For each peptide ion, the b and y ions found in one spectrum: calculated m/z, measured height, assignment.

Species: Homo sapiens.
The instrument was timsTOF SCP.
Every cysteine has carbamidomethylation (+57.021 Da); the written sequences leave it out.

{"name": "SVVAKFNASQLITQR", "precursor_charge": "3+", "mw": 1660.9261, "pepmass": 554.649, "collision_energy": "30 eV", "mass": [286.176, 303.178, 357.213, 373.713, 404.225, 409.232, 423.246, 485.308, 516.777, 517.309, 589.320, 630.393, 632.377, 653.367, 688.886, 738.420, 744.414, 746.420, 758.452, 817.457, 845.484, 904.489, 916.521, 1030.564, 1177.632], "I": [47, 24, 46, 64, 100, 68, 23, 25, 45, 82, 34, 34, 61, 53, 47, 55, 39, 32, 51, 25, 15, 14, 28, 16, 17], "ion": ["b3", "y2", "b4", "b7 2+", "y3", "b8 2+", "y7 2+", "b5", "b10 2+", "y4", "y10 2+", "y5", "b6", "y11 2+", "y12 2+", "y13 2+", "b14 2+", "b7", "y6", "b8", "y7", "b9", "y8", "y9", "y10"]}

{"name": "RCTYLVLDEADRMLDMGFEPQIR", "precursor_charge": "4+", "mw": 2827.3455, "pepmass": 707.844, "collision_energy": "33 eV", "mass": [257.161, 288.203, 347.671, 395.216, 416.262, 418.187, 453.747, 513.314, 581.250, 611.300, 642.357, 694.334, 746.864, 746.874, 789.425, 793.403, 804.387, 839.906, 846.447, 868.927, 904.427, 906.487, 926.440, 961.940, 991.960, 1018.482, 1020.471, 1021.514, 1068.017], "I": [40, 38, 40, 34, 40, 27, 30, 100, 42, 49, 48, 36, 45, 23, 57, 50, 24, 64, 42, 59, 32, 17, 15, 38, 12, 29, 29, 34, 32], "ion": ["y4 2+", "y2", "b5 2+", "y6 2+", "y3", "b3", "b7 2+", "y4", "b4", "b10 2+", "y5", "b5", "b12 2+", "y12 2+", "y6", "b6", "y13 2+", "y14 2+", "y7", "b14 2+", "y15 2+", "b7", "b15 2+", "y16 2+", "b16 2+", "y17 2+", "b17 2+", "b8", "y18 2+"]}

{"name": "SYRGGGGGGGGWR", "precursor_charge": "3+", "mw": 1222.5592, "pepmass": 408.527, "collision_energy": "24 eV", "mass": [238.124, 323.656, 361.198, 403.681, 418.220, 475.241, 487.239, 521.247, 532.263, 568.771, 578.268, 589.284, 635.290, 646.306, 692.311, 703.327, 749.333], "I": [50, 37, 48, 43, 50, 69, 100, 61, 51, 20, 12, 29, 12, 13, 36, 25, 7], "ion": ["y4 2+", "y7 2+", "y2", "b10 2+", "y3", "y4", "y11 2+", "b5", "y5", "y12 2+", "b6", "y6", "b7", "y7", "b8", "y8", "b9"]}

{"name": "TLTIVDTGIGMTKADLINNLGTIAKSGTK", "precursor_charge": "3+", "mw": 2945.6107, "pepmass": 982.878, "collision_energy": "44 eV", "mass": [215.139, 316.187, 392.214, 429.271, 520.309, 528.339, 591.346, 643.366, 704.430, 759.398, 805.478, 815.940, 862.499, 971.541, 1203.669], "I": [11, 39, 23, 60, 34, 77, 48, 24, 20, 45, 19, 100, 27, 64, 44], "ion": ["b2", "b3", "y4", "b4", "y5", "b5", "y6", "b6", "y7", "b15 2+", "y8", "b16 2+", "y9", "b10", "y12"]}

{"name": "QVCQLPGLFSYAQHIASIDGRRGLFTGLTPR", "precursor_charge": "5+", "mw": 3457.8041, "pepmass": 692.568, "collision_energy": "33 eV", "mass": [272.166, 272.172, 373.219, 388.165, 516.224, 629.308, 637.378, 723.402, 896.466, 1083.598], "I": [29, 65, 22, 100, 17, 38, 53, 60, 35, 44], "ion": ["y5 2+", "y2", "y3", "b3", "b4", "b5", "y11 2+", "y13 2+", "b8", "y20 2+"]}

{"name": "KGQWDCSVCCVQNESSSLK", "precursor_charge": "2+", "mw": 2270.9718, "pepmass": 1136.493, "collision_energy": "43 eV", "mass": [347.229, 500.262, 615.289, 764.378, 775.319, 892.437], "I": [100, 78, 92, 87, 94, 48], "ion": ["y3", "b4", "b5", "y7", "b6", "y8"]}

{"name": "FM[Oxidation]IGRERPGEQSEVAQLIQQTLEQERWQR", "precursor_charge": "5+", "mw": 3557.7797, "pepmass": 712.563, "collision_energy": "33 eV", "mass": [572.797, 595.293, 687.350, 702.838, 751.379, 767.359, 807.921, 816.894, 864.463, 902.459, 916.441, 972.983], "I": [71, 67, 33, 63, 100, 98, 77, 52, 37, 12, 91, 71], "ion": ["y8 2+", "b10 2+", "y10 2+", "b12 2+", "y11 2+", "b13 2+", "y12 2+", "b14 2+", "y13 2+", "y6", "b16 2+", "b17 2+"]}

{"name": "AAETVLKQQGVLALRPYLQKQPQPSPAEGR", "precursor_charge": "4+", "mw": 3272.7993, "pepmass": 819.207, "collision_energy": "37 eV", "mass": [265.140, 272.124, 357.182, 373.172, 432.220, 469.738, 472.240, 485.272, 513.783, 529.273, 533.767, 563.317, 585.324, 597.815, 616.305, 655.377, 713.358, 789.970, 841.478, 848.444, 938.469, 976.570, 1018.555, 1040.599, 1066.528, 1104.647, 1194.623, 1217.172], "I": [54, 22, 36, 50, 50, 100, 44, 49, 59, 46, 84, 34, 62, 38, 42, 73, 72, 38, 37, 14, 79, 7, 24, 45, 29, 45, 31, 65], "ion": ["y5 2+", "b3", "y7 2+", "b4", "y4", "y9 2+", "b5", "b9 2+", "b10 2+", "y5", "y10 2+", "b11 2+", "b6", "y11 2+", "y6", "b13 2+", "y7", "b15 2+", "b8", "y15 2+", "y9", "b18 2+", "y18 2+", "b19 2+", "y10", "b20 2+", "y11", "y22 2+"]}

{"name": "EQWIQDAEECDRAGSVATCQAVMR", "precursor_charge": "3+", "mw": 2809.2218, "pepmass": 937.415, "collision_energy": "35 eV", "mass": [258.108, 306.159, 405.228, 433.205, 444.188, 476.265, 518.257, 557.272, 561.773, 590.284, 604.324, 685.330, 703.853, 764.354, 800.357, 841.382, 865.402, 871.394, 905.903, 936.439, 970.425, 973.421, 1000.437, 1005.943, 1035.507, 1063.457, 1127.486, 1129.480, 1179.561, 1277.068], "I": [91, 43, 47, 59, 78, 74, 33, 100, 75, 57, 23, 51, 53, 58, 7, 41, 37, 50, 16, 73, 35, 60, 27, 50, 11, 16, 28, 25, 30, 24], "ion": ["b2", "y2", "y3", "y7 2+", "b3", "y4", "y9 2+", "b4", "y10 2+", "y11 2+", "y5", "b5", "y13 2+", "y6", "b6", "y15 2+", "y7", "b7", "y16 2+", "y8", "y17 2+", "b17 2+", "b8", "y18 2+", "y9", "y19 2+", "y20 2+", "b9", "y11", "y22 2+"]}